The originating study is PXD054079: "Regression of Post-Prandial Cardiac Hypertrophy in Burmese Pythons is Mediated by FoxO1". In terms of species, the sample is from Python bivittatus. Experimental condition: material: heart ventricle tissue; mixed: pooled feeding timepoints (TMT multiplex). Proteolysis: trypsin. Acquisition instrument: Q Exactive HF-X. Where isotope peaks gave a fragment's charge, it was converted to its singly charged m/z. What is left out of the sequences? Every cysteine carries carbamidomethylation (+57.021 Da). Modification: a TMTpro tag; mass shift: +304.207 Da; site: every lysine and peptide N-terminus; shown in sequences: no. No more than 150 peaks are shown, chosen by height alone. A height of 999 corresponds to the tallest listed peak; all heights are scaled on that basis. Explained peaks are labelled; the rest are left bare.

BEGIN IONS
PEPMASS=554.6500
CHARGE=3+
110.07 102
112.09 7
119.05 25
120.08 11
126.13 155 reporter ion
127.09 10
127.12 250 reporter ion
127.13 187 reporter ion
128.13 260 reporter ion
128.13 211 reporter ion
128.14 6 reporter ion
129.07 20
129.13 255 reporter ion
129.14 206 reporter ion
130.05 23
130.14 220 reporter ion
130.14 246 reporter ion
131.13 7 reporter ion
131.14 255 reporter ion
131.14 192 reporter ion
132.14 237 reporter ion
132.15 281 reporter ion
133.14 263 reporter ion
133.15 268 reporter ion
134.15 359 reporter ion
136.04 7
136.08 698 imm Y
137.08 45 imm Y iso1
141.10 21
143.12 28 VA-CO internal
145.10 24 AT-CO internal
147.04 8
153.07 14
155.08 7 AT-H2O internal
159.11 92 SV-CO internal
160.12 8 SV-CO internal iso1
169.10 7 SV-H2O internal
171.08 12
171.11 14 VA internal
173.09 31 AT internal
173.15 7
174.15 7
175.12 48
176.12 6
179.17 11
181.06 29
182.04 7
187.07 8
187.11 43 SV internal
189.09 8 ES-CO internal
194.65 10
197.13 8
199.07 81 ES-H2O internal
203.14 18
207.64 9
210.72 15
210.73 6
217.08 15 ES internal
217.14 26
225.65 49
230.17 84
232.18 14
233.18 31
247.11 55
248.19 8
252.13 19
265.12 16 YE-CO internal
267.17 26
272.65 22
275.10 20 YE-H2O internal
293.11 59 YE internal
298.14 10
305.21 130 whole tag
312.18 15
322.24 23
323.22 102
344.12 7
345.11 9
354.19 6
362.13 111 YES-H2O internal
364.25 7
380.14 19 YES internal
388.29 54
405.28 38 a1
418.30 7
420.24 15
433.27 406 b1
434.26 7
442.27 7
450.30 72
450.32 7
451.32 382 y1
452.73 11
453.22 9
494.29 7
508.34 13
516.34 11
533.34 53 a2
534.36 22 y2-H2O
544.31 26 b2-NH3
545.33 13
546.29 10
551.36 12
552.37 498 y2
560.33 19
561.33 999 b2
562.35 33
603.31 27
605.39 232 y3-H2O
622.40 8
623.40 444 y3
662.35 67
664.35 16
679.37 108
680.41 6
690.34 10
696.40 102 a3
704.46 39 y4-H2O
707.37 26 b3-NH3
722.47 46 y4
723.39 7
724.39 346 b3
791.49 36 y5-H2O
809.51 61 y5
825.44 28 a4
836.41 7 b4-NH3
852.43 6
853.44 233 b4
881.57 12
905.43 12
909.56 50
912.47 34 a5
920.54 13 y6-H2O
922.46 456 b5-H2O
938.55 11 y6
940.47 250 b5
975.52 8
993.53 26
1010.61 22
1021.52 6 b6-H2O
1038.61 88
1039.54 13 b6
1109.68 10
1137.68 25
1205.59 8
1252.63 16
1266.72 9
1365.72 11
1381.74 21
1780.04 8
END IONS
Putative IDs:
- QQYESVATK [very high, 99%]
Elemental formula: C61[13C]14H122N14[15N]4O23 | Precursor error: +0.0 ppm | Cleavages seen: 8 of 8 | Species: Python bivittatus | Residues the ladder does not order: none